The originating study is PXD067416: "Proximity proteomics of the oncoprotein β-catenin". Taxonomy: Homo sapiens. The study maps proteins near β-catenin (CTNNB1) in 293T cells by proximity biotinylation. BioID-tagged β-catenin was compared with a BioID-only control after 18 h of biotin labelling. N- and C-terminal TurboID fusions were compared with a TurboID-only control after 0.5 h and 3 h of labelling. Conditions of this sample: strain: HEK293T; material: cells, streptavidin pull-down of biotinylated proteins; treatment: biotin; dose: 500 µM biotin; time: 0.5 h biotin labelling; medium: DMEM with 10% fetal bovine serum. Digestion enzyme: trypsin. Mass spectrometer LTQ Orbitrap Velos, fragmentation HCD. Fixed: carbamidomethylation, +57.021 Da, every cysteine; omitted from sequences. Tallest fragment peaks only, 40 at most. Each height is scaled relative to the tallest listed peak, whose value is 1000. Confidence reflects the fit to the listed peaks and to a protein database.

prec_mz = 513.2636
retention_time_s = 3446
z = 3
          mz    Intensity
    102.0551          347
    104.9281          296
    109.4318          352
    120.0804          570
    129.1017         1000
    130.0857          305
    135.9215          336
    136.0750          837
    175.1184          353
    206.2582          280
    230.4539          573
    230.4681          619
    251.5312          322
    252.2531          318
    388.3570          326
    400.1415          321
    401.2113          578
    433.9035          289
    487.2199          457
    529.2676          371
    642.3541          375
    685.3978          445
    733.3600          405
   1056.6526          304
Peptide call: TRNDVFYLQPER - confident, 99%
Calculated mass: 1536.7685 Da | Bond coverage: 6 of 11 | Taxon: Homo sapiens
Matched peaks: y1 +R at 175.12, y3 +PE at 401.21, y4 +Q at 529.27, y5 +L at 642.35, b4 at 487.22, b6 +VF at 733.36, imm. E at 102.06, imm. F at 120.08, imm. Y at 136.08